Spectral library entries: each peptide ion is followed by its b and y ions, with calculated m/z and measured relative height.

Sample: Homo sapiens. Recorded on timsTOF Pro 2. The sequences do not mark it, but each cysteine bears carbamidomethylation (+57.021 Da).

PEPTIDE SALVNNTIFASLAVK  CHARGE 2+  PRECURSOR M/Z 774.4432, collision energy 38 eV
272.160 73% = b3;
371.229 100% = b4;
430.302 44% = y4;
485.272 84% = b5;
517.334 57% = y5;
735.440 38% = y7;
848.524 40% = y8;
949.572 59% = y9;
1177.658 39% = y11;
1276.726 10% = y12

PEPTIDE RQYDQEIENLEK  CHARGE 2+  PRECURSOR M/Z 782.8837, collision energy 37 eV
389.239 46% = y3;
448.230 46% = b3;
503.282 48% = y4;
563.257 41% = b4;
632.325 33% = y5;
691.316 100% = b5;
745.409 18% = y6;
820.358 35% = b6;
874.452 26% = y7;
933.442 50% = b7;
1002.510 34% = y8;
1062.485 46% = b8;
1176.528 84% = b9;
1289.612 8% = b10;
1408.659 31% = y11;
1418.655 8% = b11

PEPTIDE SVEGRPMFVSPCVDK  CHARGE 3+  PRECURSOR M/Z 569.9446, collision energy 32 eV
262.140 97% = y2;
361.208 83% = y3;
618.292 98% = y5;
696.842 100% = y12++;
705.324 64% = y6;
757.366 52% = b7;
761.363 92% = y13++;
804.392 56% = y7;
904.435 25% = b8;
1003.503 10% = b9;
1179.554 51% = y10

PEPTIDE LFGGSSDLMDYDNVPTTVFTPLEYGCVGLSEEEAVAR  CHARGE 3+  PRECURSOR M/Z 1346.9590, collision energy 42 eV
664.294 31% = b7;
688.827 79% = y13++;
890.421 57% = y8;
891.422 61% = y16++;
939.949 56% = y17++;
1060.527 45% = y10;
1064.007 100% = y19++;
1214.589 46% = y22++;
1263.115 14% = y23++;
1376.647 43% = y13;
1514.647 29% = b14